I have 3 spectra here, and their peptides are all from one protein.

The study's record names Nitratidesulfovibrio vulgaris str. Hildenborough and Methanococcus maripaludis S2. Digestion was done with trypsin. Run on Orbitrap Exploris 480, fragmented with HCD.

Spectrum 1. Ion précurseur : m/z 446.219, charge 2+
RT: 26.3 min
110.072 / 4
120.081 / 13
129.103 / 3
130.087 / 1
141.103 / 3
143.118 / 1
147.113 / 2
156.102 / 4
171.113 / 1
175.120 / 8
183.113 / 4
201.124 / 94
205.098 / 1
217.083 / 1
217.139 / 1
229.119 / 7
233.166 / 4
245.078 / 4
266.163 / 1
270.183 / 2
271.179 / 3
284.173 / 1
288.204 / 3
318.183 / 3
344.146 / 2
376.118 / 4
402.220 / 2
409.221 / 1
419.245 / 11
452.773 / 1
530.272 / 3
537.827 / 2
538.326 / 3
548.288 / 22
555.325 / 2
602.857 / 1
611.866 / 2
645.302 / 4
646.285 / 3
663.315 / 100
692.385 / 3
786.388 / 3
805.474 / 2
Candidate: DIDEMLR (99%)
Annotated peaks:
110.072 / 4 ?
120.081 / 13 ?
129.103 / 3 ?
130.087 / 1 ?
141.103 / 3 ?
143.118 / 1 ?
147.113 / 2 ?
156.102 / 4 ?
171.113 / 1 ?
175.120 / 8 y1
183.113 / 4 ?
201.124 / 94 a2
205.098 / 1 ?
217.083 / 1 int. DE-CO
217.139 / 1 ?
229.119 / 7 b2
233.166 / 4 ?
245.078 / 4 int. DE
266.163 / 1 ?
270.183 / 2 ?
271.179 / 3 y2-NH3
284.173 / 1 ?
288.204 / 3 y2
318.183 / 3 ?
344.146 / 2 b3
376.118 / 4 int. DEM
402.220 / 2 y3-NH3
409.221 / 1 ?
419.245 / 11 y3
452.773 / 1 ?
530.272 / 3 y4-H2O
537.827 / 2 ?
538.326 / 3 ?
548.288 / 22 y4
555.325 / 2 ?
602.857 / 1 ?
611.866 / 2 ?
645.302 / 4 y5-H2O
646.285 / 3 y5-NH3
663.315 / 100 y5
692.385 / 3 ?
786.388 / 3 ?
805.474 / 2 ?
Another precursor seems to contribute: IFGLVLHTVAHK/3 at m/z 445.61, with 147.113 -> y1, 284.173 -> y2, 318.183 -> b3, 555.325 -> y5, 692.385 -> y6, 805.474 -> y7

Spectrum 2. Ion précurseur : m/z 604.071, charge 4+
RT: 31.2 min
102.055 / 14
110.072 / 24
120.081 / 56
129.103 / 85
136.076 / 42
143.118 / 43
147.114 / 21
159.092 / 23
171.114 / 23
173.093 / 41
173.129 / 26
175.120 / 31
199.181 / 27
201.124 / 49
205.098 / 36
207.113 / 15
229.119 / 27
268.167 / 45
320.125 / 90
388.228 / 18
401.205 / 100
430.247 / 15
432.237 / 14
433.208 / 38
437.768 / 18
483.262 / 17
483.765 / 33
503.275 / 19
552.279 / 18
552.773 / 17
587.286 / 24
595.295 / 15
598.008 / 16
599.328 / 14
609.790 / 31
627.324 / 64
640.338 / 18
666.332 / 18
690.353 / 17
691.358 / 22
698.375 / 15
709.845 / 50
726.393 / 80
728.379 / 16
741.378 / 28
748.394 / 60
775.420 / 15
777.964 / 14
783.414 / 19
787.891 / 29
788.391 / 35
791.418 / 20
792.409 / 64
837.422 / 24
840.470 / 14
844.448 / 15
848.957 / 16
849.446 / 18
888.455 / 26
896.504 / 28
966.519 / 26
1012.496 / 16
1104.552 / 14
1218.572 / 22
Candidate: QRNVEVIGVSIDSQFTHAAWR (99%)
Annotated peaks:
102.055 / 14 immonium E
110.072 / 24 immonium H
120.081 / 56 immonium F
129.103 / 85 ?
136.076 / 42 ?
143.118 / 43 ?
147.114 / 21 ?
159.092 / 23 immonium W
171.114 / 23 ?
173.093 / 41 ?
173.129 / 26 ?
175.120 / 31 y1
199.181 / 27 ?
201.124 / 49 ?
205.098 / 36 ?
207.113 / 15 ?
229.119 / 27 ?
268.167 / 45 ?
320.125 / 90 ?
388.228 / 18 ?
401.205 / 100 ?
430.247 / 15 ?
432.237 / 14 y3
433.208 / 38 ?
437.768 / 18 ?
483.262 / 17 ?
483.765 / 33 ?
503.275 / 19 y4
552.279 / 18 y9 2+
552.773 / 17 ?
587.286 / 24 ?
595.295 / 15 ?
598.008 / 16 ?
599.328 / 14 a5
609.790 / 31 y10 2+
627.324 / 64 b5
640.338 / 18 y5
666.332 / 18 y11 2+
690.353 / 17 ?
691.358 / 22 ?
698.375 / 15 ?
709.845 / 50 y12 2+
726.393 / 80 b6
728.379 / 16 ?
741.378 / 28 y6
748.394 / 60 ?
775.420 / 15 ?
777.964 / 14 ?
783.414 / 19 ?
787.891 / 29 y14 2+
788.391 / 35 y14 2+ iso1
791.418 / 20 ?
792.409 / 64 ?
837.422 / 24 ?
840.470 / 14 ?
844.448 / 15 y15 2+
848.957 / 16 ?
849.446 / 18 ?
888.455 / 26 y7
896.504 / 28 b8
966.519 / 26 ?
1012.496 / 16 ?
1104.552 / 14 ?
1218.572 / 22 y10

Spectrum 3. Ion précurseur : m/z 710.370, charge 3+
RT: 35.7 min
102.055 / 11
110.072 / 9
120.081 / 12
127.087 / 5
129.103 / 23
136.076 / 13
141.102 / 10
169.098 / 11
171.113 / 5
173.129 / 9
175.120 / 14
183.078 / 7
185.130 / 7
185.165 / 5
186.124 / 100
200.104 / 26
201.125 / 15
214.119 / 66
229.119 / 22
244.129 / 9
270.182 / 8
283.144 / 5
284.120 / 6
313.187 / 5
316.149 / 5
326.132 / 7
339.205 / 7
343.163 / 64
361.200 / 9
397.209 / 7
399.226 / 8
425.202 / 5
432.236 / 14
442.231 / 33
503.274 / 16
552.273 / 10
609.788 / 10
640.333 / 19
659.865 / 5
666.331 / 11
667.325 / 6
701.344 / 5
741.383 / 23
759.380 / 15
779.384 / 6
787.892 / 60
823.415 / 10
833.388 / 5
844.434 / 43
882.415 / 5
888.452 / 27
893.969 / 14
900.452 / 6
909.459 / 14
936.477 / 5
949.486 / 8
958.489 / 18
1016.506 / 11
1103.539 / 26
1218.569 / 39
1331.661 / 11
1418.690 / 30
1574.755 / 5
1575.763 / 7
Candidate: NVEVIGVSIDSQFTHAAWR (99%)
Annotated peaks:
102.055 / 11 immonium E
110.072 / 9 immonium H
120.081 / 12 immonium F
127.087 / 5 ?
129.103 / 23 ?
136.076 / 13 ?
141.102 / 10 ?
169.098 / 11 ?
171.113 / 5 int. IG
173.129 / 9 int. SI-CO
175.120 / 14 y1
183.078 / 7 ?
185.130 / 7 ?
185.165 / 5 ?
186.124 / 100 a2
200.104 / 26 ?
201.125 / 15 int. SI
214.119 / 66 b2
229.119 / 22 int. VE
244.129 / 9 int. GVS
270.182 / 8 int. VIG
283.144 / 5 ?
284.120 / 6 ?
313.187 / 5 ?
316.149 / 5 int. SID
326.132 / 7 b3-NH3
339.205 / 7 ?
343.163 / 64 b3
361.200 / 9 y2
397.209 / 7 ?
399.226 / 8 int. EVIG
425.202 / 5 b4-NH3
432.236 / 14 y3
442.231 / 33 b4
503.274 / 16 y4
552.273 / 10 y9 2+
609.788 / 10 y10 2+
640.333 / 19 y5
659.865 / 5 ?
666.331 / 11 y11 2+
667.325 / 6 ?
701.344 / 5 ?
741.383 / 23 y6
759.380 / 15 y13 2+
779.384 / 6 y14-NH3 2+
787.892 / 60 y14 2+
823.415 / 10 ?
833.388 / 5 ?
844.434 / 43 y15 2+
882.415 / 5 ?
888.452 / 27 y7
893.969 / 14 y16 2+
900.452 / 6 ?
909.459 / 14 ?
936.477 / 5 ?
949.486 / 8 y17-H2O 2+
958.489 / 18 y17 2+
1016.506 / 11 y8
1103.539 / 26 y9
1218.569 / 39 y10
1331.661 / 11 y11
1418.690 / 30 y12
1574.755 / 5 ?
1575.763 / 7 ?

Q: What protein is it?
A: Thioredoxin peroxidase (DVU_2247, Q729V1, Nitratidesulfovibrio vulgaris).

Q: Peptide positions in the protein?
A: QRNVEVIGVSIDSQFTHAAWR (71-91), NVEVIGVSIDSQFTHAAWR (73-91), DIDEMLR (154-160).

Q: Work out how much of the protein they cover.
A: Coverage by residue: 28 of 204 (14%).